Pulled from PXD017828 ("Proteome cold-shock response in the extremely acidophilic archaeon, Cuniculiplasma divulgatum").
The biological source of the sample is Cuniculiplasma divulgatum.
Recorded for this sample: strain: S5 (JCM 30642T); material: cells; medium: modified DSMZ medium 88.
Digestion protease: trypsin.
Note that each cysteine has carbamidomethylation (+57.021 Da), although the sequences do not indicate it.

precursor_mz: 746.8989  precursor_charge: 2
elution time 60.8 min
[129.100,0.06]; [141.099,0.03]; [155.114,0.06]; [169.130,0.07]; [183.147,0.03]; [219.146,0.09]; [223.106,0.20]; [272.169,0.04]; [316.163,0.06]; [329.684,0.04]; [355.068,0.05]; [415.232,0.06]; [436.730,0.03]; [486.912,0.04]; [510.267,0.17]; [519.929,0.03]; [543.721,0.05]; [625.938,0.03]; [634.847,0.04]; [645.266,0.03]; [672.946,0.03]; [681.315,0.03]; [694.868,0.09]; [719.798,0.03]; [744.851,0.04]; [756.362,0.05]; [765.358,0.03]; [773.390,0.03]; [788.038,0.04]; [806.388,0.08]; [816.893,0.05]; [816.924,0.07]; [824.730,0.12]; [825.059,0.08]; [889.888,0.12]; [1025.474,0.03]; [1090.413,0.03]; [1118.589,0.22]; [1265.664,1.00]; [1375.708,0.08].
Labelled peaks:
272.169,y2
773.390,y6
436.730,y7 2+
510.267,y8 2+
1118.589,y9
1265.664,y10
756.362,y6-NH3
ID: NIFVFVDETRPR (99%)
Monoisotopic mass: 1491.7834 Da
Share of listed intensity explained: 44%
Bonds covered: 6 of 11
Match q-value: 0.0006
Stretches of unproven order: N1-I2, D7-R10, P11-R12